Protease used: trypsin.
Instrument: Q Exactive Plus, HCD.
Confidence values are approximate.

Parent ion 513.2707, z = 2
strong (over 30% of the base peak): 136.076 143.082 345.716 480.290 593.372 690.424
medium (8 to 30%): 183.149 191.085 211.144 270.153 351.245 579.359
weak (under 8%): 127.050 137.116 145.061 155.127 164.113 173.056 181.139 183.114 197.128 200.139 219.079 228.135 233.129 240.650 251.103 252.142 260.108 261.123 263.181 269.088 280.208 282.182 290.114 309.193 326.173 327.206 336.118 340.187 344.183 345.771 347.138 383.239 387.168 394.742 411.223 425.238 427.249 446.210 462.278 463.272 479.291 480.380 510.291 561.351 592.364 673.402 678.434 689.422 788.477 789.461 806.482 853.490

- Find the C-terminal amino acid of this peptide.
  Arginine, i.e. R.

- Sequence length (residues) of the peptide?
  It has 9 residues.

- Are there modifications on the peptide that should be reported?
  Yes. The peptide carries the following: a heavy SILAC label on R9.

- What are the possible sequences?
  GDYPLEAVR(+6) (confident)

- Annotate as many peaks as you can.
  imm. Y 136.076, y(6)+ 690.424, y(4)+ 480.290, y(6)++ 345.716, y(5)+ 593.372, internal PL-CO 183.149, y(3)+ 351.245, internal PL 211.144, y(1)+ 181.139, y(7)++ 427.249, y(7)+ 853.490, b(2)+ 173.056, y(4)-H2O+ 462.278, internal PLEA 411.223, y(6)-NH3+ 673.402, internal PLE 340.187, a(2)+ 145.061, y(2)+ 280.208, internal YP-CO 233.129, internal YP 261.123, b(3)+ 336.118, y(2)-NH3+ 263.181, y(4)++ 240.650, internal PLEAV 510.291, y(1)-NH3+ 164.113

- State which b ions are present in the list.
  b2 and b3.

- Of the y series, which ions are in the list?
  y1, y2, y3, y4, y5, y6 and y7.